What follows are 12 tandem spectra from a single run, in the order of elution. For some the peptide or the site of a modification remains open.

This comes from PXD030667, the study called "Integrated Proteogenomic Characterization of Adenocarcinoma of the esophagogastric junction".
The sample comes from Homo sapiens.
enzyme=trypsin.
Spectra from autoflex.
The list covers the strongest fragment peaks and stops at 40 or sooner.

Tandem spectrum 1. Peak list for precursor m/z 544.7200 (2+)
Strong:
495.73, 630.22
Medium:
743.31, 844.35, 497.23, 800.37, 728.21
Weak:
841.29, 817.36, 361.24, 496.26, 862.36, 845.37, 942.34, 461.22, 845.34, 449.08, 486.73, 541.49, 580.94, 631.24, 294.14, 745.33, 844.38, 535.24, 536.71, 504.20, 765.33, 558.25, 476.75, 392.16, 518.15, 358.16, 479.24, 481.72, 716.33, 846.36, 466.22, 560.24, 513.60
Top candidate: S(ph)REC(cam)DITK (confidence 0.80) / none of these (confidence 0.20)
Measured neutral mass: 1087.425 Da
Peak annotations: 361.24 is y3; 461.22 is y7^2; 495.73 is precursor-H3PO4^2; 630.22 is b5-H3PO4; 728.21 is b5; 743.31 is b6-H3PO4; 765.33 is y6; 841.29 is b6; 844.35 is b7-H3PO4; 942.34 is b7

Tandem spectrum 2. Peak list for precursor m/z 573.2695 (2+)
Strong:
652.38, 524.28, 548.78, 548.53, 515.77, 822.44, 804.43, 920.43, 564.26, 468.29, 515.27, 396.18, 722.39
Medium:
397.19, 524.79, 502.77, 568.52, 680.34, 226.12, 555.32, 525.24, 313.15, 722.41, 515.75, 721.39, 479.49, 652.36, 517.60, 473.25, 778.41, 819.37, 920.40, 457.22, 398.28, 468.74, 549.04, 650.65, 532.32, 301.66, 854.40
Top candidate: unassigned
Measured neutral mass: 1144.524 Da

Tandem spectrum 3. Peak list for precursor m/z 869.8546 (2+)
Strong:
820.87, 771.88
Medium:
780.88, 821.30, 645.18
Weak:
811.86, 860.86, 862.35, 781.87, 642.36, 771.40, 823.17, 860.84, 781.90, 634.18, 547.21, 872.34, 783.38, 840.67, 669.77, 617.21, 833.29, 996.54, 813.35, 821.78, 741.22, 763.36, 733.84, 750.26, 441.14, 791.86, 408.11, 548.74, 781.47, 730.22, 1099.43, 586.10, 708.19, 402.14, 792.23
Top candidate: not identified
Measured neutral mass: 1737.695 Da

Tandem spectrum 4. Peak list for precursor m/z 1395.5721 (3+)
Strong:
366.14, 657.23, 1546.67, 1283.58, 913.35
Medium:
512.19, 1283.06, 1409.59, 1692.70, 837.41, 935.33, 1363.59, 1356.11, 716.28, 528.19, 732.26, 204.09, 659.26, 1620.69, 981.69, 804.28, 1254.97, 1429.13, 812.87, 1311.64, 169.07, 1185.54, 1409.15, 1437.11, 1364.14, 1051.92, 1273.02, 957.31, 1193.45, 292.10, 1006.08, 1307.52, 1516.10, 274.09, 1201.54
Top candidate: unidentified
Measured neutral mass: 4183.694 Da

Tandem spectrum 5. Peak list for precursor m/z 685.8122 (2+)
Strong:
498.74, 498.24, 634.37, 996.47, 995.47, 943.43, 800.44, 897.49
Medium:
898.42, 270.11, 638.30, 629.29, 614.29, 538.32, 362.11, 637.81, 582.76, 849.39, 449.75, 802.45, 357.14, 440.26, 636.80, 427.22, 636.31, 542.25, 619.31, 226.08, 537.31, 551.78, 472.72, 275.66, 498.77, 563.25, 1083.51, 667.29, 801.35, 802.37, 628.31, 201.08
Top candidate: not identified
Measured neutral mass: 1369.610 Da

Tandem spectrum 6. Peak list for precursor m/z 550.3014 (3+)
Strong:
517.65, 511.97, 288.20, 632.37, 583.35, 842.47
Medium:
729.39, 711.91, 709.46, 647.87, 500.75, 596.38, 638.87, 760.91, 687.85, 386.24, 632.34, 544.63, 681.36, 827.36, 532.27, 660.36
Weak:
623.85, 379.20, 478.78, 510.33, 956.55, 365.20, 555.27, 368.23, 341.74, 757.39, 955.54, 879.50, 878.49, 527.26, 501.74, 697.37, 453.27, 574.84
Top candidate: QQEPVTSTSLVFGKK (confidence 0.45) / none of these (confidence 0.55)
Measured neutral mass: 1647.882 Da
Peak annotations: 544.63 is precursor-NH3^3; 574.84 is y11-H2O^2; 623.85 is y12-NH3^2; 632.37 is y12^2; 760.91 is y14^2

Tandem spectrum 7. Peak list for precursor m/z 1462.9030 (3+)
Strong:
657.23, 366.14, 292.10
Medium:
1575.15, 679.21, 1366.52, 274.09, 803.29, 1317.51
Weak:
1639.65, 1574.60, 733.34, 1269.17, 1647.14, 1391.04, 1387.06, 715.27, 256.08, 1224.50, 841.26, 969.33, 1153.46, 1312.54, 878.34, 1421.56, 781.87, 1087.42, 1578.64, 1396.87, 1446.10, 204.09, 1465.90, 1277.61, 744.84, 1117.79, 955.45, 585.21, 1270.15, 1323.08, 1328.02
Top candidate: not identified
Measured neutral mass: 4385.687 Da

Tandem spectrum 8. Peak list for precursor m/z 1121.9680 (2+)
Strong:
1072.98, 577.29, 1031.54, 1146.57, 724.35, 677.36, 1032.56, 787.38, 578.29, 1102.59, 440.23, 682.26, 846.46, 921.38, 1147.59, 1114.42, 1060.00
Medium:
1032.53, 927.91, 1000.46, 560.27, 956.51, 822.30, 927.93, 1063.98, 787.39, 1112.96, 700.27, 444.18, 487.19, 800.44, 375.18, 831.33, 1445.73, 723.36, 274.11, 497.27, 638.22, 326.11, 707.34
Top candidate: not identified
Measured neutral mass: 2241.921 Da

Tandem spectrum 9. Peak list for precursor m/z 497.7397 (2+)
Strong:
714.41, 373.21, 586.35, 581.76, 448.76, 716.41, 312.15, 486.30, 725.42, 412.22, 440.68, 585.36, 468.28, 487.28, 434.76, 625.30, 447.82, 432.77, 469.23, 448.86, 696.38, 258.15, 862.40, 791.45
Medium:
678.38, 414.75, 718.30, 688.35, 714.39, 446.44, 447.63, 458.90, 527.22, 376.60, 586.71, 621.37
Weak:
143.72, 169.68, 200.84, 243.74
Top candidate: S(ph)LEVIPEK (confidence 0.90)
Share of listed intensity explained: 35%
Measured neutral mass: 993.465 Da
Stretches of unproven order: S1-L2, P6-K8
Peak annotations: 312.15 is b3-H3PO4; 373.21 is y3; 448.76 is precursor-H3PO4^2; 468.28 is y4-H2O; 486.30 is y4; 585.36 is y5; 621.37 is b6-H3PO4; 696.38 is y6-H2O; 714.41 is y6

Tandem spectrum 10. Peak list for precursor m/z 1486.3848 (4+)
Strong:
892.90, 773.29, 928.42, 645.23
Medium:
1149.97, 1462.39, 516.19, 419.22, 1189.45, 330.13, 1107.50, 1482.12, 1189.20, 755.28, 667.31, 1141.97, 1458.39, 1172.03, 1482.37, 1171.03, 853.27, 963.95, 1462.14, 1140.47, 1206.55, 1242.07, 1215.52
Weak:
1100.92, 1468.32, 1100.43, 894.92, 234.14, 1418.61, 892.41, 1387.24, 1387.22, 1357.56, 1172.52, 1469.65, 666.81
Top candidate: none found
Measured neutral mass: 5941.510 Da

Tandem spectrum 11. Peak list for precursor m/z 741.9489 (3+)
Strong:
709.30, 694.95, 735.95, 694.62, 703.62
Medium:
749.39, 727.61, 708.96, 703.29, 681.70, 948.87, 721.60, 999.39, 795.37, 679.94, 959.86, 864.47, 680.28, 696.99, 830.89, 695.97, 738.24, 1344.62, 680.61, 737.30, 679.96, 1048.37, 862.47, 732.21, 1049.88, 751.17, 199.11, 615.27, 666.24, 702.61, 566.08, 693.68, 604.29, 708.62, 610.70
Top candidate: unassigned
Measured neutral mass: 2222.825 Da

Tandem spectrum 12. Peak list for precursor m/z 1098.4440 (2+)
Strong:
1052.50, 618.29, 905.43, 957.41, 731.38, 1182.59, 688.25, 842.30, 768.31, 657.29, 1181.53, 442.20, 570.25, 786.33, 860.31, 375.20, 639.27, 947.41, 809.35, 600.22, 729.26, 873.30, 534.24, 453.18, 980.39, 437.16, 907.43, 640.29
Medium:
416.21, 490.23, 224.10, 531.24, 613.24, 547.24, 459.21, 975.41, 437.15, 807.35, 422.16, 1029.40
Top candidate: no reliable match
Measured neutral mass: 2194.873 Da